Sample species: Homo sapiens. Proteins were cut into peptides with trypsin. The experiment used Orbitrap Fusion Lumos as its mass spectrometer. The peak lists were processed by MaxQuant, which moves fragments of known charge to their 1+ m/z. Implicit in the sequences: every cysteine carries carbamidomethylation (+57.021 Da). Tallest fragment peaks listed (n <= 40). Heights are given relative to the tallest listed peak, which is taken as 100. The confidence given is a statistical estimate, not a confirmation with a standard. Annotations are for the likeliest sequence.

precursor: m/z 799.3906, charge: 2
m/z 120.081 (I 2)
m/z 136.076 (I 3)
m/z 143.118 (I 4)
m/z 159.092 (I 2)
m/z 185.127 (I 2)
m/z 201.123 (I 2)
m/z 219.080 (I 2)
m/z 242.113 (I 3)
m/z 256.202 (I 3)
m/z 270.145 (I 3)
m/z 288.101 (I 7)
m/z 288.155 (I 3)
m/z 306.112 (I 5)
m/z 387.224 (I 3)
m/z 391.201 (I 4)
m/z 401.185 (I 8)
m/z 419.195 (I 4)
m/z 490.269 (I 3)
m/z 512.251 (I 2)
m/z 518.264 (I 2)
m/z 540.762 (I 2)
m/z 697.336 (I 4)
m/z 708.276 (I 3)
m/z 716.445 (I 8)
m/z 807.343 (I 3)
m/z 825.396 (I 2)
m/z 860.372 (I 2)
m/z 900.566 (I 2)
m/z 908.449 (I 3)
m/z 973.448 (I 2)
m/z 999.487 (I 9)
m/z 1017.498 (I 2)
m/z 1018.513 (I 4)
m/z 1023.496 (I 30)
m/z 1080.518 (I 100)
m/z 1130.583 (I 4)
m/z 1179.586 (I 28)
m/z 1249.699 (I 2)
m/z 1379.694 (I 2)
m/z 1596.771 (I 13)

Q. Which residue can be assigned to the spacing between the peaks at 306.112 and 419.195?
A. That is a gap of 113.083, so it matches leucine or isoleucine (L/I) (residue mass 113.084).

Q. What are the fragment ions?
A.
mz,ion
120.081,F immonium
185.127,y1
201.123,int(SL)
219.080,b2
270.145,int(SSL-18)
288.101,b3-18
288.155,int(SSL)
306.112,b3
387.224,int(SSLV)
391.201,a4
401.185,b4-18
419.195,b4
490.269,a5
512.251,y8^2+
518.264,b5
540.762,y9^2+
697.336,y5
825.396,y6
1023.496,y8
1080.518,y9
1179.586,y10
1379.694,y12

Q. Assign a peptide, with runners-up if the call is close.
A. MSSLVGPTQSFFMR(+10) (confident)

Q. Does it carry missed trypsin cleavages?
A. None present.

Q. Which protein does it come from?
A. B-lymphocyte antigen CD20 (MS4A1, P11836), residues 34 to 47.

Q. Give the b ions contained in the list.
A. b2, b3, b4 and b5.